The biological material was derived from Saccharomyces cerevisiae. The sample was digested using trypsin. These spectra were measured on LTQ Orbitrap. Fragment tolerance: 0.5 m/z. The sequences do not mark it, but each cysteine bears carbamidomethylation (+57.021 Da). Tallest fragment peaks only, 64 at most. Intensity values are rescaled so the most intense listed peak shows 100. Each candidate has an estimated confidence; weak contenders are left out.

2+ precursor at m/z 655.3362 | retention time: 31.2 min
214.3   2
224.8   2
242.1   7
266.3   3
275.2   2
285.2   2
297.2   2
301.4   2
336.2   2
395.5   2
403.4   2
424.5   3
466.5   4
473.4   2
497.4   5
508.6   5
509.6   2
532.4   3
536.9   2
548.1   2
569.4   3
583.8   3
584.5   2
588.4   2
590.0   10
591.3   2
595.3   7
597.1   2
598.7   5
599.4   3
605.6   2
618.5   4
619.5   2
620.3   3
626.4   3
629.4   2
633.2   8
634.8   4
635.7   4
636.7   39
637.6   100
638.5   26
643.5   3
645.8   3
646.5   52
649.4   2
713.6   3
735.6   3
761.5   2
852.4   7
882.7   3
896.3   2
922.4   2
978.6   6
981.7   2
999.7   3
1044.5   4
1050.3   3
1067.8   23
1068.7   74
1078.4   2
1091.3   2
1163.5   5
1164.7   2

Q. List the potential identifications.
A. IQSEQEEAELK[+6.0201]
Assignment confidence: secure, 99%
Other candidates: none in contention

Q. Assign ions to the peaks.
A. 242.1 = b2, 266.3 = y2, 590.0 = y10-H2O^2, 595.3 = y5, 646.5 = p-H2O^2, 852.4 = y7, 1044.5 = b9, 1068.7 = y9

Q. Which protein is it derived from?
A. Mannosyltransferase KTR6 (KTR6, P54070), residues 62 to 72.

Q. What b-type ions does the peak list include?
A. b2 and b9.